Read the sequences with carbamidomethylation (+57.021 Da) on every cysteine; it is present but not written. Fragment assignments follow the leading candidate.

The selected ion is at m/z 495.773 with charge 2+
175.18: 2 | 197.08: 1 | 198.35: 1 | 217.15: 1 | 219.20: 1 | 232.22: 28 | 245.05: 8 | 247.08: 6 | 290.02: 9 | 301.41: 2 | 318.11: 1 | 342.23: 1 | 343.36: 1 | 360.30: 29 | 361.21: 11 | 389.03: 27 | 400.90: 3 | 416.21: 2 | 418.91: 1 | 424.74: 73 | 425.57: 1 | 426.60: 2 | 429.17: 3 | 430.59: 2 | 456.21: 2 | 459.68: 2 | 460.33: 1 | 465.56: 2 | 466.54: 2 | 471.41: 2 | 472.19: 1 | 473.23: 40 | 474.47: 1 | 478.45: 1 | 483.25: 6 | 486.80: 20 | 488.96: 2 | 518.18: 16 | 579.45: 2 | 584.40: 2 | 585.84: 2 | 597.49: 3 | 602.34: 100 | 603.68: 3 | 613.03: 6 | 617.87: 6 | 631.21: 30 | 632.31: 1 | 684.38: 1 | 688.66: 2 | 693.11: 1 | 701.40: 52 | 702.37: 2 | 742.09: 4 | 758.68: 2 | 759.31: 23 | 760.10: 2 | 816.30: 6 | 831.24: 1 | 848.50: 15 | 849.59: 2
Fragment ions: 232.22 -> y2 +GR | 360.30 -> y3 +Q | 473.23 -> y4 +L | 602.34 -> y5 +E | 701.40 -> y6 +V | 848.50 -> y7 +F | 424.74 -> y7^2 | 290.02 -> b3 +AAF | 389.03 -> b4 +V | 518.18 -> b5 +E | 631.21 -> b6 +L | 759.31 -> b7 +Q | 816.30 -> b8 +G | 584.40 -> y5-18 | 486.80 -> prec-18^2 | 632.31 -> b6 M+1 | 702.37 -> y6 M+1 | 849.59 -> y7 M+1
Best match: AAFVELQGR
P(correct): 0.99
Alternatives: nothing close
PTMs: none
Elemental formula: C44H71N13O13
Matched intensity: 81%
Observed mass: 989.531 Da
Order not fixed by the main ion series: none

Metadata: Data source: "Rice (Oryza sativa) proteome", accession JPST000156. Sampled organism(s): Oryza sativa. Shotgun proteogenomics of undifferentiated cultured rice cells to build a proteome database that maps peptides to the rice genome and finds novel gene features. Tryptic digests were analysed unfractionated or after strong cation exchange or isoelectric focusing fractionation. Experimental condition: material: undifferentiated cultured cells; extract: tryptic digest; fraction: IEF fraction 4. The peptides result from digestion with trypsin. The instrument used was LTQ Orbitrap. Low-resolution MS/MS; allow 0.5 m/z on fragment masses.